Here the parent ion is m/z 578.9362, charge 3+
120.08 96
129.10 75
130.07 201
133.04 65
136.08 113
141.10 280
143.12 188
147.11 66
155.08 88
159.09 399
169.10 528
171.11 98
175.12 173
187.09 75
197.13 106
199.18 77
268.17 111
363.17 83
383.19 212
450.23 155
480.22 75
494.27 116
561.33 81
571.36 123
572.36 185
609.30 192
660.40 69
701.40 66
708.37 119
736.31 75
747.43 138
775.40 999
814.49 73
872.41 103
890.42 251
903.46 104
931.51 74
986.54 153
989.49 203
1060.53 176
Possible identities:
#1 EGAHMLDLC[Carbamidomethyl]VDYVGR (highly likely, 90%)
Monoisotopic mass: 1733.7865 Da
Explained intensity: 13%
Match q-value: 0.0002
Protein: Methionine synthase (metH, A0ABY3Z9Q1)
Location: 385-399
Species: Streptomyces rimosus
Neutral mass: 1733.787 Da
Order taken from the database: E1-C9, Y12-G14
Fragment matches: [(133.04, "imm C(cam)"), (136.08, "imm Y"), (175.12, "y1"), (494.27, "y4"), (609.30, "y5"), (708.37, "y6"), (736.31, "b7-H2O")]

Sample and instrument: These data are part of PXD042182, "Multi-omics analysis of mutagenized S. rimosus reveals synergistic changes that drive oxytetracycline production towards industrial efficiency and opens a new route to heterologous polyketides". The material is from Streptomyces rimosus subsp. rimosus. Sample conditions: material: cells. Proteolytic enzyme: trypsin. The spectra were recorded on Q Exactive HF. Multiply charged fragments may be listed at their singly charged m/z, since the data were charge-deconvoluted.